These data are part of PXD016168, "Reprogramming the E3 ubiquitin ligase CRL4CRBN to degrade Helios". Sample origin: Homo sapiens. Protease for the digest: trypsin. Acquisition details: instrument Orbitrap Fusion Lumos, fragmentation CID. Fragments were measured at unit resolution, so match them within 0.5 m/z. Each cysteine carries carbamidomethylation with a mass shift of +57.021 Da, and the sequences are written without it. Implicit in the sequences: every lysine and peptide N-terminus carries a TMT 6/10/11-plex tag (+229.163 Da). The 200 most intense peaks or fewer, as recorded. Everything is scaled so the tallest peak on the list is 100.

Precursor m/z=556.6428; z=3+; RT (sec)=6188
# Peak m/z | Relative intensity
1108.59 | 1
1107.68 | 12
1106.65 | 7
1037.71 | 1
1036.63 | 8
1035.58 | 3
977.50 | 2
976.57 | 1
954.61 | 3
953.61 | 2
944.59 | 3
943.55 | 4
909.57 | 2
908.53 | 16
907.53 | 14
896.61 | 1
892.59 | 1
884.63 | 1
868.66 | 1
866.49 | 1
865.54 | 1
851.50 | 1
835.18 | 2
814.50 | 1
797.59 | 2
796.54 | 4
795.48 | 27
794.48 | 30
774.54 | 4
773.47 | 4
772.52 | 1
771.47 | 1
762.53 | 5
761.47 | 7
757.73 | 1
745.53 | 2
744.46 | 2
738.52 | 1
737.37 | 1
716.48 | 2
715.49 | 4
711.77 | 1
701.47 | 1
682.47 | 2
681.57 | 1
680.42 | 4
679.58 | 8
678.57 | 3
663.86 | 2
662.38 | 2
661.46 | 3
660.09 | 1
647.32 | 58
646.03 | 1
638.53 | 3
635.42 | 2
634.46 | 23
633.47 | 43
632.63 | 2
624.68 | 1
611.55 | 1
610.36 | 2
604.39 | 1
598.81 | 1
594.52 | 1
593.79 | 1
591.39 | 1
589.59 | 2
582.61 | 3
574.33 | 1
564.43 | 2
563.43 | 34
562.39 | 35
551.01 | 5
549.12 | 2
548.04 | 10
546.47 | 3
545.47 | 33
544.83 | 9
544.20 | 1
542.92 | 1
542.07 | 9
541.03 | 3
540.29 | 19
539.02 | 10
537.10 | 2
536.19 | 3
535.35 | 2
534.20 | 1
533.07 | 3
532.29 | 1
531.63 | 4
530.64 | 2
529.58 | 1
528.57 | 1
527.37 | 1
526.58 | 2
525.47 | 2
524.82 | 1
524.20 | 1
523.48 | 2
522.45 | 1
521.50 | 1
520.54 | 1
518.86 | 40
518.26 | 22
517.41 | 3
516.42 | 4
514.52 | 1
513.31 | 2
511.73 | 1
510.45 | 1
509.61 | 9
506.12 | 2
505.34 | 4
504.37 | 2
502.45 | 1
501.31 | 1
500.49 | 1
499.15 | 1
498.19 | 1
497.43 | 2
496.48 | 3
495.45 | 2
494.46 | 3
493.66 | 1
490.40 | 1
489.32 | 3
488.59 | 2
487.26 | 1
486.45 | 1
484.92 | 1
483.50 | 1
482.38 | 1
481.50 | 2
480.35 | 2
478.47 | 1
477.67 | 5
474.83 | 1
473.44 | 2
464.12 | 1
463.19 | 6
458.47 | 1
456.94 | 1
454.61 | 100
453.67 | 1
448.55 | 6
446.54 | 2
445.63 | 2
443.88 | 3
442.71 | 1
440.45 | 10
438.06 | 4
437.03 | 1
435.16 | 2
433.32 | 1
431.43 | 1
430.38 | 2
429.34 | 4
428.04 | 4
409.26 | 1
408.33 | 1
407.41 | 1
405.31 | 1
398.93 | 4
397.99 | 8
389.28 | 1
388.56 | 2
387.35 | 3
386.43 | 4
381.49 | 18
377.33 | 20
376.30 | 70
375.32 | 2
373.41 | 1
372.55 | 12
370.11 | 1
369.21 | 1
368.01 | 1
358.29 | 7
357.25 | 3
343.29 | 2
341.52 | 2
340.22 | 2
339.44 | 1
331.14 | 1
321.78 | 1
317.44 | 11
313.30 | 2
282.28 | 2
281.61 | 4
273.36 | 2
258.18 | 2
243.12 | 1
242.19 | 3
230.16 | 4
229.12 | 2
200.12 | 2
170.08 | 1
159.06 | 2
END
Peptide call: AQSYDIQAWK (0.99)
Modifications: only the fixed ones
Calculated monoisotopic mass: 1666.9085 Da
Intensity explained: 47%
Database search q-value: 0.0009
From protein: PH-interacting protein (PHIP, Q8WWQ0)
Organism: Homo sapiens
Precursor neutral mass: 1666.907 Da
Peak assignments:
y(1) +K: 376.30
y(2) +W: 562.39
y(3) +A: 633.47
y(3) 2+: 317.44
y(4) +Q: 761.47
y(4) 2+: 381.49
b(2) +AQ: 429.34
b(3) +S: 516.42
b(5) +YD: 794.48
b(6) +I: 907.53
b(6) 2+: 454.61
b(7) +Q: 1035.58
b(7) 2+: 518.26
b(8) +A: 1106.65
b(9) 2+ +W: 647.32
y(1)-H2O: 358.29
b(7)-H2O 2+: 509.61
b(8)-H2O 2+: 544.83
y(1) M+1: 377.33
b(2) M+1: 430.38
y(3) M+1: 634.46